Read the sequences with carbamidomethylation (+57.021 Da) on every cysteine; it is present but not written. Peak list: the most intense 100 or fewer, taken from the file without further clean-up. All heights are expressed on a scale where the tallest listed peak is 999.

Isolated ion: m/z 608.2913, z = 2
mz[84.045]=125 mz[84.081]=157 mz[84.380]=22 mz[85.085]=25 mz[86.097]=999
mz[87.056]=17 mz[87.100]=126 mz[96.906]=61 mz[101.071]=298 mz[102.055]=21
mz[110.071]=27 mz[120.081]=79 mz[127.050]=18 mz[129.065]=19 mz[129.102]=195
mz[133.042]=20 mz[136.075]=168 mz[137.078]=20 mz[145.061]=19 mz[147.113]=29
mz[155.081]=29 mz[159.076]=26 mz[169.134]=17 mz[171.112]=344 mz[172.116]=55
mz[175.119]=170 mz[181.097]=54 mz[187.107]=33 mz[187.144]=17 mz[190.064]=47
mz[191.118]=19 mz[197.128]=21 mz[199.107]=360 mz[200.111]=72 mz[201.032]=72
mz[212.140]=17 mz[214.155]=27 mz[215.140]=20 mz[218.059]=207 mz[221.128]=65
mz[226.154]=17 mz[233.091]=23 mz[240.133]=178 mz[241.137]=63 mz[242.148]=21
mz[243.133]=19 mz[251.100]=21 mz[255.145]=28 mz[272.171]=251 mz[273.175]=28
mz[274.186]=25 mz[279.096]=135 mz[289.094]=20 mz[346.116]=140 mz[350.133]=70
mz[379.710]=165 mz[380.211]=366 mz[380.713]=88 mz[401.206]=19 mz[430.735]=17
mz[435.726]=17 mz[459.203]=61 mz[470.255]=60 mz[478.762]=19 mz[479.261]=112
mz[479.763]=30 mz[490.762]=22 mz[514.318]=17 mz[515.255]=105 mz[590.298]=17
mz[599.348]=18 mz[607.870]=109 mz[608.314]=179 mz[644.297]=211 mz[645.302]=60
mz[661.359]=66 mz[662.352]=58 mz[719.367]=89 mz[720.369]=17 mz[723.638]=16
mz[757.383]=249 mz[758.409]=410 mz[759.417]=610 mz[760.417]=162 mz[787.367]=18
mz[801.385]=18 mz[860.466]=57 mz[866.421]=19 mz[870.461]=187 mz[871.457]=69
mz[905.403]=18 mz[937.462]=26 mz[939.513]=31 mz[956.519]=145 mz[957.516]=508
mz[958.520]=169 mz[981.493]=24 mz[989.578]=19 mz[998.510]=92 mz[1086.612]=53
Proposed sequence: GCQLLENEPR
Reliability: near certain, 99%
Modified residues: only the fixed ones
Precursor error: -2.7 ppm
Matched intensity: 35%
Backbone bonds with an ion: 7 of 9
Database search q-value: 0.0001
Observed mass: 1214.568 Da
Assigned peaks:
immonium E-H2O: 84.045
immonium L/I: 86.097
immonium N: 87.056
immonium L/I M+1: 87.100
immonium Q: 101.071
immonium E: 102.055
immonium C(cam): 133.042
y1: 175.119
a2: 190.064
b2: 218.059
y2-NH3: 255.145
y2: 272.171
y2 M+1: 273.175
b3: 346.116
b4: 459.203
y8-H2O^2: 490.762
y4: 515.255
y5: 644.297
y5 M+1: 645.302
y6: 757.383
y7: 870.461
y7 M+1: 871.457
y8-NH3: 981.493

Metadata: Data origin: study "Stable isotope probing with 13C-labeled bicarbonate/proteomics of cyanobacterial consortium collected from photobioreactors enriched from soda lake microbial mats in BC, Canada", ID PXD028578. Digestion of the proteins employed trypsin. Acquisition: HCD on Q Exactive.